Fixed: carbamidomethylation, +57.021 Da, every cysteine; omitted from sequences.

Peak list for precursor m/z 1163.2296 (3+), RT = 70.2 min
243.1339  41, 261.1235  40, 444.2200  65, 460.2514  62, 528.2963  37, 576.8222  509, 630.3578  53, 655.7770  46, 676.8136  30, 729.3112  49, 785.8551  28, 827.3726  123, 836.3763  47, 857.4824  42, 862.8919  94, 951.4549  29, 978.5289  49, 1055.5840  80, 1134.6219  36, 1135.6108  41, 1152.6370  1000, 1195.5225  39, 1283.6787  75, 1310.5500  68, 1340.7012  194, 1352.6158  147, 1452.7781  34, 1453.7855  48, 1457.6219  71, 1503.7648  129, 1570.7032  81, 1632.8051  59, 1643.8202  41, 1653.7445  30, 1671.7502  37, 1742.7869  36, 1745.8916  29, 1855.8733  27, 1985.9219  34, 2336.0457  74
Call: AAGDLEAHSVDEDFLTALEYGMPPTGGLGIGIDR, highly likely
Mods: none | Bonds covered: 16 of 33 | From protein: Lysine--tRNA ligase (lysS, P73443) | Location: 448-481 | Species: Synechocystis sp. | Neutral mass: 3486.667 Da | Residues the ladder does not order: A1-V10, D11-E12, P24-T25, G26-L28, G29-I30, G31-R34
Fragment annotation:
243.1339: internal LE
460.2514: y4
528.2963: y11(2+)
576.8222: y12(2+)
630.3578: y6
655.7770: b13(2+)
729.3112: b14(2+)
785.8551: b15(2+)
827.3726: b16-H2O(2+)
836.3763: b16(2+)
857.4824: y9
862.8919: b17-H2O(2+)
951.4549: b10
1055.5840: y11
1134.6219: y12-H2O
1135.6108: y12-NH3
1152.6370: y12
1195.5225: b12
1283.6787: y13
1310.5500: b13
1340.7012: y14
1457.6219: b14
1503.7648: y15
1570.7032: b15
1632.8051: y16
1653.7445: b16-H2O
1671.7502: b16
1742.7869: b17
1745.8916: y17
1855.8733: b18
2336.0457: b22

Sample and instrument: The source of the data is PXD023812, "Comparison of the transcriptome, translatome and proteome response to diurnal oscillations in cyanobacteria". The sample was taken from Synechocystis sp. PCC 6803 substr. GT-I. Experimental condition: strain: PCC 6803 substrain GT-I; material: cells; medium: BG-11; setting: turbidostat photobioreactor, artificial day-night light regime, 7% CO2. Peptides were generated by digestion with trypsin. The fragmentation method was HCD, and the measurements were made on Q Exactive HF.